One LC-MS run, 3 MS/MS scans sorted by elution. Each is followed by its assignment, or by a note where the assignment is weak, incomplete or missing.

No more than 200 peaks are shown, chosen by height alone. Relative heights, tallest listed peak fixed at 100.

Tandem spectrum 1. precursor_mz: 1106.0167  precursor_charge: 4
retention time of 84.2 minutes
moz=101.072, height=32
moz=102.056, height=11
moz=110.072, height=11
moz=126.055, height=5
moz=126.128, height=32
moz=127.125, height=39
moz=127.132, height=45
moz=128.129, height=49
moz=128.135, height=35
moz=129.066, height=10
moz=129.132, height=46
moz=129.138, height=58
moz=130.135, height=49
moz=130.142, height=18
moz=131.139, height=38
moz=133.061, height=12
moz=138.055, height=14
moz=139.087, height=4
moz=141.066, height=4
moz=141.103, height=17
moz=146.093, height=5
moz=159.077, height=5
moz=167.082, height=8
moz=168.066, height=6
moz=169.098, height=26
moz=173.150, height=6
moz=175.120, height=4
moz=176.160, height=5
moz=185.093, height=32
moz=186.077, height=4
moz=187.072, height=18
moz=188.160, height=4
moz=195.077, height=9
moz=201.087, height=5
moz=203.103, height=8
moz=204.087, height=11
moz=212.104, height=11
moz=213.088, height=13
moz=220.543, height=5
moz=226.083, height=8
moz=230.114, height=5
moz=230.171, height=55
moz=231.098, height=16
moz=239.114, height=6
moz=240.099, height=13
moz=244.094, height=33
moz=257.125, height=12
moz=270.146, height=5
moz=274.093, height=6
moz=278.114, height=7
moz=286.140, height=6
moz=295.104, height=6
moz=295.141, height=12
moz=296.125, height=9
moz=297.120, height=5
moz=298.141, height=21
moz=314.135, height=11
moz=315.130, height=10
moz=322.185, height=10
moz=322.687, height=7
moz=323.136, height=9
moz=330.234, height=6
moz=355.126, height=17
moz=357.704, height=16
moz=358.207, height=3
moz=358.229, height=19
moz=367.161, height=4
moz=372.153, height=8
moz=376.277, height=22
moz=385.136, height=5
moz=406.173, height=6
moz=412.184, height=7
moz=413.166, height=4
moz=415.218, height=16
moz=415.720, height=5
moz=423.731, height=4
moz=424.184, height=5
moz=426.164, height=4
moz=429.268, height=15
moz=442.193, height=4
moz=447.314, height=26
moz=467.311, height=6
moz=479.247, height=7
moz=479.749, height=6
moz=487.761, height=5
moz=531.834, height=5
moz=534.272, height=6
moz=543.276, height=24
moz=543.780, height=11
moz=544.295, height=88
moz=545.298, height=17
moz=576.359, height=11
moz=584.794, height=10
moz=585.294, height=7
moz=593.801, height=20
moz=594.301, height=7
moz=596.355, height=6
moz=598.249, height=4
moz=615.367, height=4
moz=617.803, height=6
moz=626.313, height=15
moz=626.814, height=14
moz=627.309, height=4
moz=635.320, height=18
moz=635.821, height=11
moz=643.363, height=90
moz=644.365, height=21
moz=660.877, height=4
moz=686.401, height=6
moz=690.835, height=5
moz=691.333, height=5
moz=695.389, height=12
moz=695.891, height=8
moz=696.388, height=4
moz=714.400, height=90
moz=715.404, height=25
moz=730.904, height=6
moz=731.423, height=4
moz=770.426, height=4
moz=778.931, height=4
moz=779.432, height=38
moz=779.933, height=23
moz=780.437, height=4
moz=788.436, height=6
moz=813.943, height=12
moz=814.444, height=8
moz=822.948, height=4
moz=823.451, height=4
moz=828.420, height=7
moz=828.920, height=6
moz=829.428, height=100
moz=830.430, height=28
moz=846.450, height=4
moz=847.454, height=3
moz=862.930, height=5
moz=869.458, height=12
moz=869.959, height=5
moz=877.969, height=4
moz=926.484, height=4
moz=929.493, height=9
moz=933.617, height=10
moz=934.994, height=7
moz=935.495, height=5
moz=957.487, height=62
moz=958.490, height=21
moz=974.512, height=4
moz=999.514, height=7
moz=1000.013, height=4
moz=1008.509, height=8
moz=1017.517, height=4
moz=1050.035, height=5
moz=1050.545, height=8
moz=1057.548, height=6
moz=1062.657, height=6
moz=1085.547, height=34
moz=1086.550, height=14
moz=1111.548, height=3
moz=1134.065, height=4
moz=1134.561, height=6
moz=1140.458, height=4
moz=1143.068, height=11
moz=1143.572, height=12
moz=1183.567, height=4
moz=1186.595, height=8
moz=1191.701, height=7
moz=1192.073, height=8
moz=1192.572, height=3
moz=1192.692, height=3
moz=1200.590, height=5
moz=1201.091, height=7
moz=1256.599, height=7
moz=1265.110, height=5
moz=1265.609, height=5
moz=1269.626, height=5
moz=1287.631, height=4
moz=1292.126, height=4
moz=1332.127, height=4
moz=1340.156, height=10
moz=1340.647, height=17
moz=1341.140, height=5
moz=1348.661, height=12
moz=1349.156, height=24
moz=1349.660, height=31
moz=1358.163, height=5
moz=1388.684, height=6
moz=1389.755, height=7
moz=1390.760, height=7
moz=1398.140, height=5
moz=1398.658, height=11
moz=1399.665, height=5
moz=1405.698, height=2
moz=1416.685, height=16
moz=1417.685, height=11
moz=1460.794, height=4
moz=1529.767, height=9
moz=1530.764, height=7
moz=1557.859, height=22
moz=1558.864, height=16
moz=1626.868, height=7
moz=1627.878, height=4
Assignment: [TMT6plex]-QADVADQQTTELPAENGETENQS[Phospho]PAS[Phospho]EEEK[TMT6plex]EAK[TMT6plex] [medium, 80%]; [TMT6plex]-QADVADQQTTELPAENGET[Phospho]ENQSPAS[Phospho]EEEK[TMT6plex]EAK[TMT6plex] [very low, 15%]
These differ only in where the modification sits.
What each peak is under the best match: 829.428 -> b6 | 714.400 -> b5 | 643.363 -> b4 | 544.295 -> b3 | 957.487 -> b7 | 129.138 -> reporter ion | 230.171 -> tag ion | 130.135 -> reporter ion | 128.129 -> reporter ion | 129.132 -> reporter ion | 127.132 -> reporter ion | 127.125 -> reporter ion | 779.432 -> y10-98(2+) | 131.139 -> reporter ion | 128.135 -> reporter ion | 1085.547 -> b8 | 244.094 -> int(DQ) | 126.128 -> reporter ion | 185.093 -> int(TT-18) | 101.072 -> Imm-Q | 830.430 -> b6 isotope | 169.098 -> int(PA) | 447.314 -> y2 | 715.404 -> b5 isotope | 779.933 -> y10-98(2+) isotope | 376.277 -> y1 | 1557.859 -> y10-98 | 298.141 -> int(PAE) | 958.490 -> b7 isotope | 644.365 -> b4 isotope | 358.229 -> b1 | 130.142 -> reporter ion | 187.072 -> int(AD) | 141.103 -> int(PA-28) | 545.298 -> b3 isotope | 1558.864 -> y10-98 isotope | 231.098 -> int(TE) | 1416.685 -> b11 | 429.268 -> b2 | 1086.550 -> b8 isotope | 213.088 -> int(TE-18) | 695.389 -> y8-98(2+) | 257.125 -> int(QQ) | 576.359 -> y3 | 102.056 -> Imm-E | 212.104 -> int(QT-18) | 1417.685 -> b11 isotope | 933.617 -> y4 | 315.130 -> int(ADQ) | 929.493 -> a7 | 1529.767 -> b12 | 1186.595 -> b9 | 372.153 -> int(DQQ) | 695.891 -> y8-98(2+) isotope | 203.103 -> int(TT) | 1389.755 -> y8-98 | 1530.764 -> b12 isotope | 1191.701 -> y6 | 1390.760 -> y8-98 isotope | 412.184 -> int(PAEN) | 828.420 -> y10(2+) | 467.311 -> y4(2+) | 1388.684 -> a11 | 828.920 -> y10(2+) isotope | 686.401 -> a5 | 1062.657 -> y5 | 1057.548 -> a8 | 730.904 -> y9-98(2+) | 330.234 -> a1 | 596.355 -> y6(2+) | 286.140 -> int(ADV) | 159.077 -> int(AD-28) | 201.087 -> int(AE) | 862.930 -> y11-98(2+) | 531.834 -> y5(2+) | 1269.626 -> b10-18 | 230.114 -> int(QT) | 660.877 -> y7(2+) | 1287.631 -> b10 | 598.249 -> int(PAENGE) | 780.437 -> y10-98(2+) 2nd isotope | 696.388 -> y8-98(2+) 2nd isotope | 615.367 -> a4 | 1460.794 -> y9-98

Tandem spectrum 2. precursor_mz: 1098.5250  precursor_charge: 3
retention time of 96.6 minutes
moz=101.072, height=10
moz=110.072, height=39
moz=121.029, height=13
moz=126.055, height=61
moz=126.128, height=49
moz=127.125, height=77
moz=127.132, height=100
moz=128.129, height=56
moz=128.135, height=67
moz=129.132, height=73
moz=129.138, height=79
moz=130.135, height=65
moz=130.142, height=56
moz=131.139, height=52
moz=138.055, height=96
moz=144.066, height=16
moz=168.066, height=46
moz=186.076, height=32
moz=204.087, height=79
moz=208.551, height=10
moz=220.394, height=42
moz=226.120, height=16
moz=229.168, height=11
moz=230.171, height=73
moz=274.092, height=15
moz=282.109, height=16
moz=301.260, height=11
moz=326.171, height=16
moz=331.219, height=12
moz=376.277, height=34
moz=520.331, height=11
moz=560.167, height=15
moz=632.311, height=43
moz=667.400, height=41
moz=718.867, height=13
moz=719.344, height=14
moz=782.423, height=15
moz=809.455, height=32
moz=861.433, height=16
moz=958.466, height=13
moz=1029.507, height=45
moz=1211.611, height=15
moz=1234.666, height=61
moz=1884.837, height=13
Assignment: [TMT6plex]-TEGDSPAAALS[Phospho]PQMHQEPVQQDFSGK[TMT6plex] [fairly high, 90%]
What each peak is: 127.132 -> reporter ion | 129.138 -> reporter ion | 127.125 -> reporter ion | 129.132 -> reporter ion | 230.171 -> tag ion | 128.135 -> reporter ion | 130.135 -> reporter ion | 1234.666 -> y9 | 130.142 -> reporter ion | 128.129 -> reporter ion | 131.139 -> reporter ion | 126.128 -> reporter ion | 1029.507 -> b9 | 632.311 -> b4 | 667.400 -> y4 | 110.072 -> Imm-H | 376.277 -> y1 | 326.171 -> int(EPV) | 1211.611 -> b11-98 | 782.423 -> y5 | 719.344 -> b5 | 958.466 -> b8 | 331.219 -> b1 | 520.331 -> y3 | 101.072 -> Imm-Q

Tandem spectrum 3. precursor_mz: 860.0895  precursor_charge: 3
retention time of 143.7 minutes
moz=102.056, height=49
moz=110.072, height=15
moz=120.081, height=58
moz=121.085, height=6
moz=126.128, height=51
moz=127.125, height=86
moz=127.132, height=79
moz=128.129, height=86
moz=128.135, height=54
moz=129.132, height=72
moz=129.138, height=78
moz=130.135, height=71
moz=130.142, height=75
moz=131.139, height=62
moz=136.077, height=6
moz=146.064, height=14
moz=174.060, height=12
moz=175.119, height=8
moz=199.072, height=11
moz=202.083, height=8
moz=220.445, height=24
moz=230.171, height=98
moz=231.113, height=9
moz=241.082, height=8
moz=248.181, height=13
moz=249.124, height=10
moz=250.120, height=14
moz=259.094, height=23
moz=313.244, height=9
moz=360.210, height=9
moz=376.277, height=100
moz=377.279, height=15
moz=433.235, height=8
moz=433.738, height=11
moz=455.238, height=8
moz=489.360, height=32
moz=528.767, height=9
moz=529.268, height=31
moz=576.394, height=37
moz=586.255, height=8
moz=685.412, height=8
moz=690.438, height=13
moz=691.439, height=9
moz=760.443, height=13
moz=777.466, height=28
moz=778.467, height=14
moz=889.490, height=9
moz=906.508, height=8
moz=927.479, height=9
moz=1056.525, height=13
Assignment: [Acetyl]-MES[Phospho]PTK[TMT6plex]EIEEFESNSLK[TMT6plex] [fairly high, 85%]; [Acetyl]-MESPT[Phospho]K[TMT6plex]EIEEFESNSLK[TMT6plex] [very low, 15%]
These differ only in where the modification sits.
What each peak is under the best match: 376.277 -> y1 | 230.171 -> tag ion | 128.129 -> reporter ion | 127.125 -> reporter ion | 127.132 -> reporter ion | 129.138 -> reporter ion | 130.142 -> reporter ion | 129.132 -> reporter ion | 130.135 -> reporter ion | 131.139 -> reporter ion | 120.081 -> Imm-F | 128.135 -> reporter ion | 126.128 -> reporter ion | 102.056 -> Imm-E | 576.394 -> y3 | 489.360 -> y2 | 777.466 -> y5 | 259.094 -> int(EE) | 377.279 -> y1 isotope | 778.467 -> y5 isotope | 146.064 -> a1 | 690.438 -> y4 | 760.443 -> y5-17 | 1056.525 -> b7-98 | 174.060 -> b1 | 691.439 -> y4 isotope | 927.479 -> b6-98 | 528.767 -> b7-98(2+) | 889.490 -> y6-17 | 906.508 -> y6 | 241.082 -> int(EE-18) | 685.412 -> int(PTK[TMT6plex]E) | 202.083 -> int(SN) | 121.085 -> Imm-F isotope

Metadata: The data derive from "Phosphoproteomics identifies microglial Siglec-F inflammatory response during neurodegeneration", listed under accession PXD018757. The sample under study is from Mus musculus. Sample details: method: TMT labelled, phosphopeptide enrichment, LC-MS/MS. Digested with trypsin. The technique used to fragment the peptides was HCD.